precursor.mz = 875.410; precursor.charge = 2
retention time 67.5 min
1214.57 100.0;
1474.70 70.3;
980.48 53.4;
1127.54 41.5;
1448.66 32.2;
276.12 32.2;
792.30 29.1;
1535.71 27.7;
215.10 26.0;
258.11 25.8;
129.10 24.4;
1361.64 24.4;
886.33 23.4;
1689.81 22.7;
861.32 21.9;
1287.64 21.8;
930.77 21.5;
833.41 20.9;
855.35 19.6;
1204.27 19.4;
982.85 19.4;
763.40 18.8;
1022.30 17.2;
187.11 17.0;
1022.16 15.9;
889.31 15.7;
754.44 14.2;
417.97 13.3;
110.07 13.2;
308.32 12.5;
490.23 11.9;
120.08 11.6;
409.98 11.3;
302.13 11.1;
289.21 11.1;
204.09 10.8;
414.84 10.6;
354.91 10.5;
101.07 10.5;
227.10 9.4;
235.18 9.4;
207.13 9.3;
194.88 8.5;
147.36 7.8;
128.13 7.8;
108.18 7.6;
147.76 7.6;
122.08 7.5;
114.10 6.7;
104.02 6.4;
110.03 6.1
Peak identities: 276.12: y2 +QE, 833.41: y7, 980.48: y8 +F, 1127.54: y9 +F, 1214.57: y10 +S, 1361.64: y11 +F, 1448.66: y12 +S, 1535.71: y13 +S, 215.10: b2 +DV, 302.13: b3 +S, 1474.70: b13, 258.11: y2-H2O, 187.11: a2, 101.07: immonium Q, 120.08: immonium F
Putative peptide: DVSSFSFFQRSSVQE
ID confidence: very high
Elemental formula: C77H112N20O27 | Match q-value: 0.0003 | Source protein: Synaptobrevin homolog YKT6 (YKT6, Q3T000) | Location: 24-38 | Organism: Bos taurus | Neutral mass: 1748.805 Da | Residues the ladder does not order: D1-V2, Q9-V13, Q14-E15

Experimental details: The sample originates from Bos taurus. The peptides were not produced by a protease digestion step.